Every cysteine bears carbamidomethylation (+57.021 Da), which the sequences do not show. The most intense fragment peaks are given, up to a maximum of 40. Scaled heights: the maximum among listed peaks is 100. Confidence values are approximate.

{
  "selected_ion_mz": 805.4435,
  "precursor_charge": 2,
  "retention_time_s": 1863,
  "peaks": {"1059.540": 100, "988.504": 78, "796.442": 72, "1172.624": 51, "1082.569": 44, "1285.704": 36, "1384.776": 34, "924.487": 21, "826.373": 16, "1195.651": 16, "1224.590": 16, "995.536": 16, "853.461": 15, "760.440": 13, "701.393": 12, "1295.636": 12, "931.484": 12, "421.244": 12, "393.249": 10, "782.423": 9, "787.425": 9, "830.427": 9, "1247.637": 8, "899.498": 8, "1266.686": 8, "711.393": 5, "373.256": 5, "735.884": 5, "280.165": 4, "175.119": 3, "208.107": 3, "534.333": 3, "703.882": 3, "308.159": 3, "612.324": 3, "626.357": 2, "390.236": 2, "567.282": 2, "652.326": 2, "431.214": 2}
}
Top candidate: QPVLLAGTEGAVEVAR
Assignment confidence: probable, 90%
Molecular formula: C70H120N20O23 | Calculated monoisotopic mass: 1608.8835 Da | Share of listed intensity explained: 62% | Protein: 1-deoxy-D-xylulose-5-phosphate reductoisomerase (PPAR00522_LOCUS13279, A0A7S0YID7) | Location: 128-143
Explained peaks: 175.119 -> y1 | 701.393 -> y7 | 931.484 -> y9 | 988.504 -> y10 | 1059.540 -> y11 | 1172.624 -> y12 | 1285.704 -> y13 | 1384.776 -> y14 | 626.357 -> y6-H2O | 208.107 -> b2-H2O | 308.159 -> b3-NH3 | 421.244 -> b4-NH3 | 534.333 -> b5-NH3 | 796.442 -> precursor-H2O 2+

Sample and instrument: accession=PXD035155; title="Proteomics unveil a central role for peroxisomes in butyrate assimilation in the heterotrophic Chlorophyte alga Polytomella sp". Sample: Polytomella sp. SAG 198.80. Sample details: strain: SAG 198.80; material: cells; medium: HBP medium with butyrate (1 gC/L); time: exponential growth phase. The protein sample was treated with trypsin for digestion. For these measurements the instrument was Q Exactive HF.